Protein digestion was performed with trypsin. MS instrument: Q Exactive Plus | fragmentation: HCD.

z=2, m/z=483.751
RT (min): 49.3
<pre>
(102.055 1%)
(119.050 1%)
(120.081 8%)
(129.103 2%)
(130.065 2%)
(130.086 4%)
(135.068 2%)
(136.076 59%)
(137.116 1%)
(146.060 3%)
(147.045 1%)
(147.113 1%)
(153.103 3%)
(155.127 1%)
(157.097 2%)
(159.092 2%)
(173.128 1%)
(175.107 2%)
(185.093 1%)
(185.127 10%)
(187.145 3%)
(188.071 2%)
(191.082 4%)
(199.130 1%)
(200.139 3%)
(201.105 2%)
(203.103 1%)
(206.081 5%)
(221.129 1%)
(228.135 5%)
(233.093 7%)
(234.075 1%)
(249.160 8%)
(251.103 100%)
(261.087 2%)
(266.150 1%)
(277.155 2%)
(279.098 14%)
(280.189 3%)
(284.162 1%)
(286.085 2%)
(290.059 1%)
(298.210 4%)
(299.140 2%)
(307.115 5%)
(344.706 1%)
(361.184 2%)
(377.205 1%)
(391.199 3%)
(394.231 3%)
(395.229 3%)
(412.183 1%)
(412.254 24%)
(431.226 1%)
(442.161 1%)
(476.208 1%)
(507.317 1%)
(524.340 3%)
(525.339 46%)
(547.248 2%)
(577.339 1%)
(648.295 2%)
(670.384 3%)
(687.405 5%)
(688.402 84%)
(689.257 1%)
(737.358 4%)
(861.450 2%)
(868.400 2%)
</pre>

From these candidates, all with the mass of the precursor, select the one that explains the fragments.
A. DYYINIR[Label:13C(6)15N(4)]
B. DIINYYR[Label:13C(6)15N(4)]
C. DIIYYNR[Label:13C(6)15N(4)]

The peptide is DYYINIR[Label:13C(6)15N(4)] (A). Series b and y, matched ions: 8 for A, 1 for B and 1 for C.

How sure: almost certain, 98%
Peak annotations:
185.127 → y_1
298.210 → y_2
412.254 → y_3
525.339 → y_4
688.402 → y_5
344.706 → y_5 2+
279.098 → b_2
442.161 → b_3
395.229 → y_3-NH3
261.087 → b_2-H2O
251.103 → a_2
200.139 → int IN-CO
228.135 → int IN
249.160 → int YI-CO
277.155 → int YI
391.199 → int YIN
136.076 → Imm-Y